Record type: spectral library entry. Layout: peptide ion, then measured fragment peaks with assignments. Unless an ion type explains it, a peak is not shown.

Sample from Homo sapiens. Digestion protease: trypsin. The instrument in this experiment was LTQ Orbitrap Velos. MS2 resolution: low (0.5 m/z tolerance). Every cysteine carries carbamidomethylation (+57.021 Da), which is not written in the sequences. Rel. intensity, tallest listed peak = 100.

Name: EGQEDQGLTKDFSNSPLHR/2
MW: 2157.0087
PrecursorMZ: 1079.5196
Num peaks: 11
522.30 17 y4
609.54 15 y5
736.50 9 y13++
791.68 92 y14-H2O++
800.36 68 y14++
810.55 16 y7
957.55 100 y8
1015.35 27 y18++
1070.68 27 p-H2O++
1599.86 11 y14
1966.14 10 b18-H2O
Match confidence: very high

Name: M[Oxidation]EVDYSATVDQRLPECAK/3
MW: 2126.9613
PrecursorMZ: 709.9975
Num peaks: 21
259.03 9 b2-H2O
277.05 8 b2
376.11 19 b3
377.08 3 b3 iso1
491.04 7 b4
501.40 31 y8++
558.79 4 y9++
604.29 6 y5
608.21 5 y10++
654.12 3 b5
658.96 22 y11++
694.40 27 y12++
728.93 4 y13-H2O++
738.03 59 y13++
819.39 36 y14++
876.78 100 y15++
917.56 6 y16-H2O++
926.33 86 y16++
991.10 11 y17++
1001.39 5 y8
1127.23 3 b10
Match confidence: very high

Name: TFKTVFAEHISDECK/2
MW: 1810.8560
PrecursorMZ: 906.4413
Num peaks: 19
638.20 18 y5
751.28 22 y6
782.51 54 y13++
888.40 100 y7
889.39 26 y7 iso1
897.61 40 p-H2O++
1017.28 26 y8
1088.28 62 y9
1089.31 24 y9 iso1
1174.51 33 b10
1175.53 30 b10 iso1
1235.45 73 y10
1236.37 54 y10 iso1
1334.25 34 y11
1376.61 55 b12
1377.62 19 b12 iso1
1435.57 36 y12
1436.44 25 y12 iso1
1505.52 28 b13
Match confidence: very high